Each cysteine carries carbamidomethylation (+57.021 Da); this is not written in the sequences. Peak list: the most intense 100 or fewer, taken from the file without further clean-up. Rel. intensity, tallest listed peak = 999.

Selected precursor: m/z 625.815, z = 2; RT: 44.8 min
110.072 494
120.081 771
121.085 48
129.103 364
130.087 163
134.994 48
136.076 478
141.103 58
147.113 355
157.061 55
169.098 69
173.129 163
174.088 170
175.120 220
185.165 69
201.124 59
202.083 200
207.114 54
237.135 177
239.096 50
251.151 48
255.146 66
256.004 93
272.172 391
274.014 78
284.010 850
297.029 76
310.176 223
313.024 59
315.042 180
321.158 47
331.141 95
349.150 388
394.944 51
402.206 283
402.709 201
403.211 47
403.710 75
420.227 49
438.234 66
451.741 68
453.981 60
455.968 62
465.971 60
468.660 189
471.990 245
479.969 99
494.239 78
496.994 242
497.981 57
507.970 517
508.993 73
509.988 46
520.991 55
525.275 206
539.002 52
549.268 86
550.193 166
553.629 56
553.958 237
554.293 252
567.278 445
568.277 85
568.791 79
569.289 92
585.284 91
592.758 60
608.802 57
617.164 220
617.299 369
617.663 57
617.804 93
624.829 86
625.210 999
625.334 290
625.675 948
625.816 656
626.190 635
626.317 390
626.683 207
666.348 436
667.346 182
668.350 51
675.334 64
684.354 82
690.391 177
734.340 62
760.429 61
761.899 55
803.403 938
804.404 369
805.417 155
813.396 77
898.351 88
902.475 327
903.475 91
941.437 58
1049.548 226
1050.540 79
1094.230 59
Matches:
1) NSFVHVEQYK	99%
PTMs: none; Calculated monoisotopic mass: 1249.6091 Da; Bond coverage: 9 of 9; From protein: Cullin-2 (CUL2, Q13617); Residues: 186-195; Organism: Homo sapiens; Measured neutral mass: 1249.615 Da; Stretches of unproven order: none
Peak identities:
147.113	y(1)+
310.176	y(2)+
438.234	y(3)+
567.278	y(4)+
666.348	y(5)+
803.403	y(6)+
402.206	y(6)++
902.475	y(7)+
451.741	y(7)++
1049.548	y(8)+
525.275	y(8)++
568.791	y(9)++
202.083	b(2)+
349.150	b(3)+
585.284	b(5)+
684.354	b(6)+
813.396	b(7)+
941.437	b(8)+
129.103	y(1)-H2O+
130.087	y(1)-NH3+
420.227	y(3)-H2O+
549.268	y(4)-H2O+
331.141	b(3)-H2O+
174.088	a(2)+
321.158	a(3)+
617.299	prec-NH3++
625.816	prec++
237.135	int VH
494.239	int HVEQ
110.072	imm H
120.081	imm F
136.076	imm Y
121.085	imm F isotope
402.709	y(6)++ isotope
403.211	y(6)++ 2nd isotope
568.277	y(4)+ isotope
569.289	y(9)++ isotope
617.804	prec-NH3++ isotope
626.317	prec++ isotope
667.346	y(5)+ isotope
668.350	y(5)+ 2nd isotope
804.404	y(6)+ isotope
903.475	y(7)+ isotope

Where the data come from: Biological source: Homo sapiens. Fragment ions were generated by HCD.